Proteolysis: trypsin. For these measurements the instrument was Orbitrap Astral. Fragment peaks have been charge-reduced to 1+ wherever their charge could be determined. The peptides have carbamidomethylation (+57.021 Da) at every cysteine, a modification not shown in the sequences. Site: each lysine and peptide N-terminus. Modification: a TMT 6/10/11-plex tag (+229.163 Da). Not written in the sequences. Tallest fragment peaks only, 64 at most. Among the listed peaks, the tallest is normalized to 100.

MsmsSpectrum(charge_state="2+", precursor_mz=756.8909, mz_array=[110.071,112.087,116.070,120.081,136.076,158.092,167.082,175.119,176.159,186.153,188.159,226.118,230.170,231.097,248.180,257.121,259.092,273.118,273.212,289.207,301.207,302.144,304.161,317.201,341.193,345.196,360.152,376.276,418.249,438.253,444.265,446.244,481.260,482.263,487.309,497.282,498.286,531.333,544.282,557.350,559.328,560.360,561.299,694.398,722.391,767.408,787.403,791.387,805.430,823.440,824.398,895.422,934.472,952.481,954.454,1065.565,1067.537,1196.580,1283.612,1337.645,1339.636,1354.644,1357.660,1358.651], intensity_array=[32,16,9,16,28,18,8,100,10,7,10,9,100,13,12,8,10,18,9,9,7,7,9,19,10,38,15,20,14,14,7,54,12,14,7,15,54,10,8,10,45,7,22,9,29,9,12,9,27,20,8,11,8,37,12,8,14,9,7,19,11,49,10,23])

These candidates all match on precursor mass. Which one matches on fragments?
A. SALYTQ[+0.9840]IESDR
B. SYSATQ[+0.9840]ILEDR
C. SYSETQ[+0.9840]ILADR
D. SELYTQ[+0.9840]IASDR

Option: D; peptide: SELYTQ[+0.9840]IASDR.

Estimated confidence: 99%
Ion assignments: imm. R-NH3 112.087, imm. Y 136.076, y1-NH3 158.092, y1 175.119, cleaved tag 230.170, internal TQ[+0.9840] 231.097, y2-NH3 273.118, a1 289.207, b1 317.201, y3-NH3 360.152, a2 418.249, b2 446.244, a3 531.333, b3 559.328, y5 561.299, a4 694.398, b4 722.391, y7 791.387, b5-H2O 805.430, b5 823.440, b6-H2O 934.472, b6 952.481, y8 954.454, b7 1065.565, y9 1067.537, y10 1196.580